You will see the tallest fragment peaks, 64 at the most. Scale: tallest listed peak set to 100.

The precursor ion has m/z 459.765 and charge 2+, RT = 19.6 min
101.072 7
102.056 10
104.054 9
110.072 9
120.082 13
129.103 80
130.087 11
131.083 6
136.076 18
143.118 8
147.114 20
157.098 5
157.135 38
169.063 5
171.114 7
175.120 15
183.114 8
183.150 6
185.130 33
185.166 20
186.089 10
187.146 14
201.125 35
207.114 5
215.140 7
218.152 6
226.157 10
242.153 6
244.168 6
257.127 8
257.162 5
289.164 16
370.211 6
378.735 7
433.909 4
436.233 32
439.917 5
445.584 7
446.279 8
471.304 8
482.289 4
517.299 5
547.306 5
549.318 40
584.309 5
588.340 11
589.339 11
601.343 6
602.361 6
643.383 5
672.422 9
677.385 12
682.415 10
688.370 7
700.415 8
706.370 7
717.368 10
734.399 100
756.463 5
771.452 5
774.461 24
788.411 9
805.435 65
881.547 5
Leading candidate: IAGQLFGGR, 99%
Mods: none
Calculated monoisotopic mass: 917.5083 Da
Explained intensity: 45%
Bond coverage: 7 of 8
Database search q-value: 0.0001
From protein: Amidohydrolase family (DEACI_0295, A0A8S0VYG4)
Taxon: Acididesulfobacillus acetoxydans
Order taken from the database: none
Explained peaks:
  101.072 immonium Q
  120.082 immonium F
  157.135 a2
  175.120 y1
  185.130 b2
  186.089 int(GQ)
  242.153 b3
  257.127 int(AGQ)
  289.164 y3
  370.211 b4
  436.233 y4
  549.318 y5
  717.368 y7-NH3
  734.399 y7
  788.411 y8-NH3
  805.435 y8

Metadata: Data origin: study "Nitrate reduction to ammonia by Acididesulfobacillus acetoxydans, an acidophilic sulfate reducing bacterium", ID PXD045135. The sample was sourced from Acididesulfobacillus acetoxydans. The sample: strain: DSM 29876; material: cells; medium: anoxic basal medium with glycerol and yeast extract; time: mid-exponential phase; treatment: sulfate as electron acceptor (20 mM sulfate). The protease here was trypsin. Data were collected with HCD fragmentation on Orbitrap Exploris 480.